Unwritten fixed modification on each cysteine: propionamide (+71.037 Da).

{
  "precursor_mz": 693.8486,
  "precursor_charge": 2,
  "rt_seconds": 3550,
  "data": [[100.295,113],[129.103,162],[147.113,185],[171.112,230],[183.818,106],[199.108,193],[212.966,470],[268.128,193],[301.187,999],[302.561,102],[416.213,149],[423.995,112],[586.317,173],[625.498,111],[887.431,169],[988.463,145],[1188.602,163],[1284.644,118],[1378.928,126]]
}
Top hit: PTSITWDGLDPGK (very strong)
PTMs: none | Formula: C62H95N15O21 | Calculated monoisotopic mass: 1385.6827 Da | Mass error: -0.0 ppm | Matched intensity: 69% | From protein: Phosphatidylethanolamine-binding protein 1 (PEBP1, P13696) | Protein's organism: Bos taurus | Neutral mass: 1385.683 Da | Stretches of unproven order: P1-T2, S3-I4, W6-D7, G8-L9, P11-G12
Peaks accounted for:
- 129.10: y1-H2O
- 147.11: y1
- 171.11: a2
- 199.11: b2
- 268.13: b3-H2O
- 301.19: y3
- 416.21: y4
- 586.32: y6
- 887.43: y8
- 988.46: y9
- 1188.60: y11

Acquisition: The biological source of the sample is Bos taurus. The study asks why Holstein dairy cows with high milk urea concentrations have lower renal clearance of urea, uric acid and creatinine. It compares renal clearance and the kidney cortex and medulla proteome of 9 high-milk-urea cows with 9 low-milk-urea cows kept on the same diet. Conditions of this sample: strain: German Holstein; material: kidney cortex and medulla; medium: total mixed ration, 15% crude protein. Protease used: trypsin. Mass spectrometer used: Q Exactive HF.